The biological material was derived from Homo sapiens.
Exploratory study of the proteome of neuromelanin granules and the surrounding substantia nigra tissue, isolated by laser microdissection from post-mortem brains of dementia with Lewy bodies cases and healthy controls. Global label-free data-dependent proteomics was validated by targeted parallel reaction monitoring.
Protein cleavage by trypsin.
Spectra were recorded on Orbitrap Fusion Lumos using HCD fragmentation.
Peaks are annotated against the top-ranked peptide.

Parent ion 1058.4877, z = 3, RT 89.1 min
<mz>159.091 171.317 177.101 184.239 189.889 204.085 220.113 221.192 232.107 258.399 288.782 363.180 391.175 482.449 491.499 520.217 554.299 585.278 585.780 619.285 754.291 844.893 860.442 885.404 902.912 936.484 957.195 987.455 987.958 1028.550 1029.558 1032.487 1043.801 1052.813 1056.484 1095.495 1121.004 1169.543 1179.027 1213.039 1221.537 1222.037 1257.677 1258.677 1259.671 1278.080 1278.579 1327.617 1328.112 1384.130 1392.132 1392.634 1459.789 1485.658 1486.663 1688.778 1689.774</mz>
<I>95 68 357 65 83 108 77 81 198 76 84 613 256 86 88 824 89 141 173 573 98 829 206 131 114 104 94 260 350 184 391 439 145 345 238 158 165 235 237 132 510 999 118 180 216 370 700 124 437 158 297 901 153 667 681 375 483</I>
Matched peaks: [(860.442, "y7"), (1032.487, "y9"), (1169.543, "y10"), (585.278, "y10(2+)"), (1688.778, "y15"), (844.893, "y15(2+)"), (987.455, "y18(2+)"), (1221.537, "y22(2+)"), (1278.080, "y23(2+)"), (1327.617, "y24(2+)"), (1392.132, "y25(2+)"), (391.175, "b2"), (520.217, "b3"), (619.285, "b4"), (1485.658, "b12"), (177.101, "a1"), (363.180, "a2"), (1052.813, "p-NH3(3+)"), (159.091, "immonium W"), (585.780, "y10(2+) 13C"), (987.958, "y18(2+) 13C"), (1222.037, "y22(2+) 13C"), (1278.579, "y23(2+) 13C"), (1392.634, "y25(2+) 13C"), (1486.663, "b12 13C"), (1689.774, "y15 13C")]
Candidate: [Carbamidomethyl]-FWEVISDEHGIDPTGTYHGDSDLQLER (30%); other (70%)
Precursor neutral mass: 3172.441 Da